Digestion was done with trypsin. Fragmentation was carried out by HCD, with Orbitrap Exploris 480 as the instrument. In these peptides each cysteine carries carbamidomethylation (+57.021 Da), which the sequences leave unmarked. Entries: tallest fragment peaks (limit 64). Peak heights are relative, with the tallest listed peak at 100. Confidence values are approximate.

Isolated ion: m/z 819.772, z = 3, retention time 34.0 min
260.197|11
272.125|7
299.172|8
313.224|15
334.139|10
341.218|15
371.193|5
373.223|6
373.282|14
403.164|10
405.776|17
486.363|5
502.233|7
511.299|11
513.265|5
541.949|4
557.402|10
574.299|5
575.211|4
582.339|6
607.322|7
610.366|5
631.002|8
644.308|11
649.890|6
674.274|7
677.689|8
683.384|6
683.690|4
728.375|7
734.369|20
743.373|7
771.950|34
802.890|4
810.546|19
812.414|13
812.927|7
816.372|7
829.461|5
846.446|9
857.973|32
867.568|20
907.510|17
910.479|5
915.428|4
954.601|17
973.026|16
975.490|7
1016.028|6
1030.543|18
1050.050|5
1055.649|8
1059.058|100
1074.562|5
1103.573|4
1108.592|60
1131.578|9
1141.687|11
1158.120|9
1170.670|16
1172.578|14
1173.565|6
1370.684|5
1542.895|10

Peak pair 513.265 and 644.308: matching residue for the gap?
The step is 131.043; methionine (M) has residue mass 131.040 and matches it.

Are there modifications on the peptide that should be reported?
No, none.

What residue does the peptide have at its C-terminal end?
Lysine (K).

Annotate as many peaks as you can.
260.20 [y2], 373.28 [y3], 486.36 [y4], 557.40 [y5], 810.55 [y8], 405.78 [y8^2+], 867.57 [y9], 954.60 [y10], 1055.65 [y11], 1170.67 [y12], 649.89 [y13^2+], 1542.90 [y15], 771.95 [y15^2+], 829.46 [y16^2+], 857.97 [y17^2+], 907.51 [y18^2+], 973.03 [y19^2+], 1030.54 [y20^2+], 1059.06 [y21^2+], 1108.59 [y22^2+], 1158.12 [y23^2+], 341.22 [b4], 513.27 [b6], 644.31 [b7], 743.37 [b8], 915.43 [b10], 1050.05 [y21-18^2+], 313.22 [a4], 272.13 [internal VGD], 371.19 [internal VVGD], 373.22 [internal PFK], 403.16 [internal VGDM]

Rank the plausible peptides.
AAVVGDMVGDPFKDTSGPGVAILIK [0.99]
Likely co-fragmented peptide: RGQGPETTIVHHAAPAPVAASVGVEYTAPAAPR, 4+, precursor 820.43. Ions: 511.30 [y5], 582.34 [y6], 683.38 [y7], 846.45 [y8], 975.49 [y9], 1074.56 [y10], 1131.58 [y11]